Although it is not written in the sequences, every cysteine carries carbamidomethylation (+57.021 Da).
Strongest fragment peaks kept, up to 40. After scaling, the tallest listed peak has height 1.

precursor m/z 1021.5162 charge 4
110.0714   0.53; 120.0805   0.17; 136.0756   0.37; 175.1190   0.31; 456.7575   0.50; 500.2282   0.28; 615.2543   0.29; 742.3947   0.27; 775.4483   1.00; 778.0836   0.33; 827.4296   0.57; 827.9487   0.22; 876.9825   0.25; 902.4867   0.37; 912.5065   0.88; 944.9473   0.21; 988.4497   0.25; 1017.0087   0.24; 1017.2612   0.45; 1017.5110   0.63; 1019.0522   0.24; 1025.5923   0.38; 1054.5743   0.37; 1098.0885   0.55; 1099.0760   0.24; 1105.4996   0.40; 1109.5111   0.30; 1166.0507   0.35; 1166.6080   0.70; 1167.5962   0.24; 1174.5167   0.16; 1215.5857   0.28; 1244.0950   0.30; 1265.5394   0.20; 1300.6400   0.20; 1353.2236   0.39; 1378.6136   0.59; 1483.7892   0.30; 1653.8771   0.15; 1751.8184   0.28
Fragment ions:
775.4483: y7
912.5065: y8
1166.6080: y22^2
1017.5110: parent-NH3^4 M+1
1378.6136: b11
1098.0885: y21^2
110.0714: immonium H
456.7575: y8^2
1017.2612: parent-NH3^4
1105.4996: b9
1353.2236: y25^2
1025.5923: y9
1054.5743: y20^2
136.0756: immonium Y
902.4867: y25^3
1166.0507: b20^2
778.0836: y22^3
175.1190: y1
1483.7892: y13
1244.0950: b22^2
1109.5111: b19^2
615.2543: b5
1215.5857: b21^2
500.2282: b4
1751.8184: b14
742.3947: y13^2
876.9825: y16^2
988.4497: b16^2
1019.0522: y19^2
1017.0087: parent-H2O^4
944.9473: b15^2
1265.5394: b10
1300.6400: b23^2
1653.8771: y15
Suggested sequence: MRPDDIVYDCLPLYHSAGNIVGIGQCLLHGMTVVIR
Confidence in the match: secure
Modified residues: only the fixed ones
Elemental formula: C179H288N50O51S4
Calculated mass: 4082.0362 Da
Precursor mass error: -0.1 ppm
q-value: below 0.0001
Taxon: Mus musculus
Order taken from the database: M1-D4, I6-D9, P12-Y14, G18-N19, G24-L27, G30-I35

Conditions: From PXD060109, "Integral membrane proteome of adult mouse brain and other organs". The sample analysed here came from Mus musculus. Sample conditions: genotype: wild type; material: intestine; extract: integral membrane fraction (carbonate-extracted); time: adult. The proteins underwent trypsin digestion.